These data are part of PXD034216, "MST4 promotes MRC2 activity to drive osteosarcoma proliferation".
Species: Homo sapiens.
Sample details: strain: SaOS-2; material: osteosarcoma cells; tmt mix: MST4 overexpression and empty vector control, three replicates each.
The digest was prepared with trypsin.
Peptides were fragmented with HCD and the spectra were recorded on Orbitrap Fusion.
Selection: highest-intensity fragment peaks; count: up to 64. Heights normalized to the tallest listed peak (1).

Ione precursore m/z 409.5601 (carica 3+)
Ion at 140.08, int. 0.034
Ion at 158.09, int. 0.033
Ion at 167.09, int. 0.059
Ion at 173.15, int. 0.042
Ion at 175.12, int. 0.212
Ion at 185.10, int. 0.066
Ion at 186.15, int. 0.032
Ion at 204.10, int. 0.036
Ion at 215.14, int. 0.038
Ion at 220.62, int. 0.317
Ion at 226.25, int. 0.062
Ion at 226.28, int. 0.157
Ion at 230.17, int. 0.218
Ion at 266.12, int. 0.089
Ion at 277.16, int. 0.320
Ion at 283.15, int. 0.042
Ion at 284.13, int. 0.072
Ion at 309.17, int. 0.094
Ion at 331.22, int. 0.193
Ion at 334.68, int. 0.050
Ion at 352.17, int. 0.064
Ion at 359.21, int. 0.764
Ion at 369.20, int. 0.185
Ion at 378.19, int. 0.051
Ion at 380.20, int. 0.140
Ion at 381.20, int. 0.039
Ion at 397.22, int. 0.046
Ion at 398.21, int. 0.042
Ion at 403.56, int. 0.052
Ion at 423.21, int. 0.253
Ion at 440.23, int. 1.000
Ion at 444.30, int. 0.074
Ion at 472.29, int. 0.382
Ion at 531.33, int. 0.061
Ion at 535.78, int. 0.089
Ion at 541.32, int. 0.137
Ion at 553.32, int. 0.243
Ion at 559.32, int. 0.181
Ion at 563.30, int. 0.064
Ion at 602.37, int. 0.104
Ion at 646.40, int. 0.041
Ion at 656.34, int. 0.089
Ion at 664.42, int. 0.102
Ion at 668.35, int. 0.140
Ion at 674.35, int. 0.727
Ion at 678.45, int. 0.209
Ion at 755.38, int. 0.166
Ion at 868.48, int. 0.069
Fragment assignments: y3 (440.23), b1 (359.21), b4 (674.35), b2 (472.29), y4²⁺ (277.16), y3²⁺ (220.62), y3-NH3 (423.21), y4 (553.32), cleaved tag (230.17), y1 (175.12), a1 (331.22), y2 (369.20), b3 (559.32), y6 (755.38), y5 (668.35), b3-H2O (541.32), AH(cam) internal (266.12), b4-H2O (656.34), a2 (444.30), y2²⁺ (185.10), y2-NH3 (352.17), a3 (531.33), precursor-H2O³⁺ (403.56), y6²⁺ (378.19), y5²⁺ (334.68), y1-NH3 (158.09)
Match: (tmt)-ELSDIAH(cam)R
Conf.: fairly confident
PTMs: a TMT 6/10/11-plex tag on the N-terminus and carbamidomethylation on H7 | Precursor error: -2.7 ppm | Intensity explained: 79% | Backbone bonds with an ion: 7 of 7 | Organism: Homo sapiens | Measured neutral mass: 1225.658 Da | Order not fixed by the main ion series: none